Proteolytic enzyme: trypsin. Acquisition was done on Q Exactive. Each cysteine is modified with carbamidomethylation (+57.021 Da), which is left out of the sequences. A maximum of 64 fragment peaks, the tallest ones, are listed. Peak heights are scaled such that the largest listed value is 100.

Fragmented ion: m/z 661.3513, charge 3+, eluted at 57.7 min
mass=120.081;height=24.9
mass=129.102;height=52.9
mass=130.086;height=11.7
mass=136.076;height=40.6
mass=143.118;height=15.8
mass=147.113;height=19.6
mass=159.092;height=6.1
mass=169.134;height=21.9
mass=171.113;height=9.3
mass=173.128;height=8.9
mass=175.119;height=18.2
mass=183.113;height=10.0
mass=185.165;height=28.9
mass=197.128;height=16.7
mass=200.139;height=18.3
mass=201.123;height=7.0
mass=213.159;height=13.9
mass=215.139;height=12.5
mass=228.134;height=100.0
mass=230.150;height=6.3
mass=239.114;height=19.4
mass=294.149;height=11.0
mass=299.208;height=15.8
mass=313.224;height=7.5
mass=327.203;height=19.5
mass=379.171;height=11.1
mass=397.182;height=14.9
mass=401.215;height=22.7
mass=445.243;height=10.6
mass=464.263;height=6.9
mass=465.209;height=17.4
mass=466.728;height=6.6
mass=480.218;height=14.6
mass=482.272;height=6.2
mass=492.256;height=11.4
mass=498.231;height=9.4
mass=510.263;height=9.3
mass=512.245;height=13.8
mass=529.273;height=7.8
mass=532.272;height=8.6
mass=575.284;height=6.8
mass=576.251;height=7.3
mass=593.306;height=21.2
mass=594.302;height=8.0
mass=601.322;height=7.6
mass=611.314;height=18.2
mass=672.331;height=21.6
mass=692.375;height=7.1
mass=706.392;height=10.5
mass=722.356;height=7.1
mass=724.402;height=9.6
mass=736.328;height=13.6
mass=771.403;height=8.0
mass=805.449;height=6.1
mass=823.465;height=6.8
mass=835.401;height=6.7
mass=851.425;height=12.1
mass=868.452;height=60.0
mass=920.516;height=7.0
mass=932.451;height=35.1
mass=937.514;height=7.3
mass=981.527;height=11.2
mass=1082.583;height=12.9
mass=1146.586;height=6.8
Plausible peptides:
1) GGIVLTGTHTLPVE[Methyl]QGNM[Oxidation]K | fairly confident
Calculated mass: 1981.0303 Da
Precursor neutral mass: 1981.032 Da
Ion assignments:
- 129.10: y1-H2O
- 130.09: y1-NH3
- 147.11: y1
- 200.14: a3
- 228.13: b3
- 230.15: y2-CH4SO
- 294.15: y2
- 299.21: a4
- 327.20: b4
- 397.18: TGTH internal
- 401.22: y4-CH4SO
- 465.21: y4
- 466.73: y8++
- 529.27: y5-CH4SO
- 576.25: y5-NH3
- 672.33: y6-CH4SO
- 736.33: y6
- 771.40: y7-CH4SO
- 835.40: y7
- 868.45: y8-CH4SO
- 932.45: y8
- 937.51: b10
- 1082.58: y10-CH4SO
- 1146.59: y10